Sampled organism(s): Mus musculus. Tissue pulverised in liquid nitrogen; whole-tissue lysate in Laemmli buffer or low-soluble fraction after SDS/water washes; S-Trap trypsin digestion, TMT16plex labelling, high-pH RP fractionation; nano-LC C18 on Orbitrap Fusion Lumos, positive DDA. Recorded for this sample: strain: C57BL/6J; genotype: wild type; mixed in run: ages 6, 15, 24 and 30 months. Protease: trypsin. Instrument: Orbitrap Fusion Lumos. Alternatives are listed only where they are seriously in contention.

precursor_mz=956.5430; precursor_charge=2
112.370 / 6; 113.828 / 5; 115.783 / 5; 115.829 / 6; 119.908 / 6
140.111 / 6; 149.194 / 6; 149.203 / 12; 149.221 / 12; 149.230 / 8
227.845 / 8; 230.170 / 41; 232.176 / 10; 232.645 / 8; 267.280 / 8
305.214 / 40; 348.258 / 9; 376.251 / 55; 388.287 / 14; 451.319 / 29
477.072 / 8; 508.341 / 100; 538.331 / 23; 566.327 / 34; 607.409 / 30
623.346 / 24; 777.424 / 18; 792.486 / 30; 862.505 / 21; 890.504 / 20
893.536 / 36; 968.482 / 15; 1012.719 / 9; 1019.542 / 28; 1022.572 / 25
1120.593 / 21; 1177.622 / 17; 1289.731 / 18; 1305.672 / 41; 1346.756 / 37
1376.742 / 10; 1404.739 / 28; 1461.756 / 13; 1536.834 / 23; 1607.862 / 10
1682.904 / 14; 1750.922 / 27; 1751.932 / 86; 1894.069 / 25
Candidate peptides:
1) [TMTpro]-AW[Trp->Kynurenin]GPGLETGQVGK[TMTpro] - 0.90
Calculated monoisotopic mass: 1911.0711 Da | Error: +0.2 ppm | Explained intensity: 67% | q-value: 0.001 | Organism: Mus musculus | Order not fixed by the main ion series: P4-G5
Ions assigned:
305.21: cleaved tag
348.26: a1+
376.25: b1+
451.32: y1+
508.34: y2+
538.33: a2+
566.33: b2+
607.41: y3+
623.35: b3+
777.42: b5+
792.49: y5+
862.51: a6+
890.50: b6+
893.54: y6+
1019.54: b7+
1022.57: y7+
1120.59: b8+
1177.62: b9+
1289.73: y10+
1305.67: b10+
1346.76: y11+
1376.74: a11+
1404.74: b11+
1461.76: b12+
1536.83: y12+